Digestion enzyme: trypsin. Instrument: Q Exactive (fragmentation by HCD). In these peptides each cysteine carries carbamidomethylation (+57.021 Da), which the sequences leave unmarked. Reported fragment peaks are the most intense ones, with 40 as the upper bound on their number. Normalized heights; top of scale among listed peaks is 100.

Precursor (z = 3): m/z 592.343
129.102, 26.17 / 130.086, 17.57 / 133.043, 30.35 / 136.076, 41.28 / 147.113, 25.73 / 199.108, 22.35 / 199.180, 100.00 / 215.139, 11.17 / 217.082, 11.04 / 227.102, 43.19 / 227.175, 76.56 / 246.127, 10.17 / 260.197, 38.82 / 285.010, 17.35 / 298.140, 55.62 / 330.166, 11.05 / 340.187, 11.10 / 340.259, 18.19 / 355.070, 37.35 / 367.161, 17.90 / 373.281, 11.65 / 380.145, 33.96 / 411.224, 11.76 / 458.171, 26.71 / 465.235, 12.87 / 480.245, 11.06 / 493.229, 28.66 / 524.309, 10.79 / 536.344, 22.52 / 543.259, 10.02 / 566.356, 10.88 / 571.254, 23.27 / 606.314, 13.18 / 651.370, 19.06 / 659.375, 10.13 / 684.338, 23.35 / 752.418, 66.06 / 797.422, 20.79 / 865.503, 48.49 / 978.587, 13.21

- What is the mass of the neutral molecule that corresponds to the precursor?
  First m/z − 1.00728, then × 3: 1774.007 Da.

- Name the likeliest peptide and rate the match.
  IILPEACILTDYILK (0.99)

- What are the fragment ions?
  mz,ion
129.102,y1-H2O
130.086,y1-NH3
133.043,C(cam) immonium
136.076,Y immonium
147.113,y1
199.108,int. PE-CO
199.180,a2
215.139,int. LT
217.082,int. TD
227.102,int. PE
227.175,b2
260.197,y2
298.140,int. PEA
330.166,int. LTD
340.187,int. LPE
340.259,b3
373.281,y3
380.145,int. TDY
411.224,int. LPEA
458.171,int. PEAC
493.229,int. LTDY
536.344,y4
566.356,b5
571.254,int. PEACI
651.370,y5
684.338,int. PEACIL
752.418,y6
797.422,b7
865.503,y7
978.587,y8

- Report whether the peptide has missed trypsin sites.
  None were missed.